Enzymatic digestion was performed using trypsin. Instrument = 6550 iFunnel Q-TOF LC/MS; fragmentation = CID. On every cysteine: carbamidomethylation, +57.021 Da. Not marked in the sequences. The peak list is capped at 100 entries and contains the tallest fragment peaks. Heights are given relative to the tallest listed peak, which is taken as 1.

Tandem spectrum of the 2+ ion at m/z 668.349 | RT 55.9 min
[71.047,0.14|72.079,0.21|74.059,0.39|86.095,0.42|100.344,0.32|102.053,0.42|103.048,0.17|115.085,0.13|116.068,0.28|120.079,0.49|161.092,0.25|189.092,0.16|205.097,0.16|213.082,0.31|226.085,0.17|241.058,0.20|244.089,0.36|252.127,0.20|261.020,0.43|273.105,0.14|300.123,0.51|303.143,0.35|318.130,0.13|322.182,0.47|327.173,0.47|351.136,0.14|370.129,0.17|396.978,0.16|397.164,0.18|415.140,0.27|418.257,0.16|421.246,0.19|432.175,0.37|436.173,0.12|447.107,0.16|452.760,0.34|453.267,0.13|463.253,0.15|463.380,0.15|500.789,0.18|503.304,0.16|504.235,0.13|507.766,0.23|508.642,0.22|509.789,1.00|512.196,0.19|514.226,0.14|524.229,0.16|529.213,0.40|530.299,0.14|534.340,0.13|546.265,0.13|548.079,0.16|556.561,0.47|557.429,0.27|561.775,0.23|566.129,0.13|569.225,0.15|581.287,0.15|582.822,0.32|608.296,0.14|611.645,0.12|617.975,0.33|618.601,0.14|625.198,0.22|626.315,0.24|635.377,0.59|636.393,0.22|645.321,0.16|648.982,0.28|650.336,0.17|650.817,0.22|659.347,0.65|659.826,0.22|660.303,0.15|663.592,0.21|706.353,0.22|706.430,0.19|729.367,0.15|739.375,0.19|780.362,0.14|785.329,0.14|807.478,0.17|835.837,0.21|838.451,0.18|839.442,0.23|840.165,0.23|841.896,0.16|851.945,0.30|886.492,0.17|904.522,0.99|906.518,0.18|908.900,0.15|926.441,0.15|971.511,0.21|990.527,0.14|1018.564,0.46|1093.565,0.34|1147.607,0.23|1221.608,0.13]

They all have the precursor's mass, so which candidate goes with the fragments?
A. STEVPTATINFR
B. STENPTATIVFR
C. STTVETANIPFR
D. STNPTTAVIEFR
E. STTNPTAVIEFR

Choice B, STENPTATIVFR.

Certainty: high, 99%
Peak labels:
m/z 509.789: y9²⁺
m/z 904.522: y8
m/z 659.347: parent-H2O²⁺
m/z 635.377: y5
m/z 300.123: b3-H2O
m/z 120.079: imm F
m/z 322.182: y2
m/z 1018.564: y9
m/z 86.095: imm L/I
m/z 74.059: imm T
m/z 432.175: b4
m/z 452.760: y8²⁺
m/z 415.140: b4-NH3
m/z 161.092: a2
m/z 1147.607: y10
m/z 659.826: parent-NH3²⁺
m/z 72.079: imm V
m/z 512.196: b5-NH3
m/z 706.430: y6
m/z 500.789: y9-H2O²⁺
m/z 807.478: y7
m/z 785.329: b8-NH3
m/z 318.130: b3
m/z 534.340: y4